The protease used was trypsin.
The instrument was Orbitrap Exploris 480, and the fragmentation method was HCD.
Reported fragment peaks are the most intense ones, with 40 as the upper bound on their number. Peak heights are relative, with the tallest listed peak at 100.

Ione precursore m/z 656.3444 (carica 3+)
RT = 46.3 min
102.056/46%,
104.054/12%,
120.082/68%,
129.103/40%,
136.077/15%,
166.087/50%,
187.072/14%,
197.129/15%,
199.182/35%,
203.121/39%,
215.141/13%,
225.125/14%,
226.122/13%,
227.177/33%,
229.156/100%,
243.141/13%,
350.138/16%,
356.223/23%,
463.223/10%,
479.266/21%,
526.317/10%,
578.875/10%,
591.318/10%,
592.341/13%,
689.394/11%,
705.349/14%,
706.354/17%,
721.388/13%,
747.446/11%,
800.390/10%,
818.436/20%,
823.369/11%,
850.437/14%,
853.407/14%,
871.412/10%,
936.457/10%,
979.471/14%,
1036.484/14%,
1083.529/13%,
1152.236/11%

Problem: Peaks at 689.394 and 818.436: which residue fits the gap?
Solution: The match is glutamate (E): gap 129.042, residue mass 129.043.

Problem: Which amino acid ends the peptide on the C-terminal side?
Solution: Phenylalanine [F].

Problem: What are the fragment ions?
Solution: 166.087 -> y1, 479.266 -> y4, 592.341 -> y5, 721.388 -> y6, 850.437 -> y7, 979.471 -> y8, 1036.484 -> y9, 227.177 -> b2, 356.223 -> b3, 526.317 -> b5, 689.394 -> b6, 818.436 -> b7, 199.182 -> a2, 187.072 -> int. GE, 350.138 -> int. GYE, 463.223 -> int. ELGY, 102.056 -> imm. E, 120.082 -> imm. F, 136.077 -> imm. Y

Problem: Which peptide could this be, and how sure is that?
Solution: LLELGYELGEEELNKAF (confidence 99%)

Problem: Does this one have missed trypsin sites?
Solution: No cut occurred after K15, so the count is 1.

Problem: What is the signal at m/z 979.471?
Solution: The peak at m/z 979.471 is the ion y8, which here means the last 8 residues (EEELNKAF), charge 1+.

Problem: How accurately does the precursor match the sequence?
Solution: m/z calculated: 656.3385. Resulting error: +9.1 ppm.